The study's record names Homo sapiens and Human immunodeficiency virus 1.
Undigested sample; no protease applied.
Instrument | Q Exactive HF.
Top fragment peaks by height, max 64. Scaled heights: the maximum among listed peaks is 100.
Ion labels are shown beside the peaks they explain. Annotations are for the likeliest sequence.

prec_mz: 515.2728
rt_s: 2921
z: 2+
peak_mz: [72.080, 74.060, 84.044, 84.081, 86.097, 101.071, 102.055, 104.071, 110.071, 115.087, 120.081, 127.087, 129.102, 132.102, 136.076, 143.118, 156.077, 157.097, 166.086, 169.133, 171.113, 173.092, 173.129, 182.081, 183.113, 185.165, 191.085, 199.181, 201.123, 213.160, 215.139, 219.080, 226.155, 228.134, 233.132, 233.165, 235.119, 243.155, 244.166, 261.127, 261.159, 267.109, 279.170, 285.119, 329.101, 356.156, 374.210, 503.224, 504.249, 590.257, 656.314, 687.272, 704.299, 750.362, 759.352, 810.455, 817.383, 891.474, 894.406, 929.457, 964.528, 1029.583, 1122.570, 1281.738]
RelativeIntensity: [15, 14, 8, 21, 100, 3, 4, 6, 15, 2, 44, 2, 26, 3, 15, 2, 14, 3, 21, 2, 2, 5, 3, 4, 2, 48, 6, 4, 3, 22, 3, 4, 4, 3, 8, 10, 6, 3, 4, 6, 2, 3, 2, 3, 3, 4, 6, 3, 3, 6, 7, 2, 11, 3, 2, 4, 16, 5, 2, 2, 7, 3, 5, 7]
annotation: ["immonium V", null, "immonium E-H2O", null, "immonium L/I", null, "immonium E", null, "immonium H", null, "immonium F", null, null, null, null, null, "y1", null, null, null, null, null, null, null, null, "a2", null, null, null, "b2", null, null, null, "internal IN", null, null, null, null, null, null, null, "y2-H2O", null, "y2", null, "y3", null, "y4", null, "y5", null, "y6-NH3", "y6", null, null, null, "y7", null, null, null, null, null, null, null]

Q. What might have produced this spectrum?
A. VIINSFAEH
Confidence: almost certain, 99%
Competing matches: none found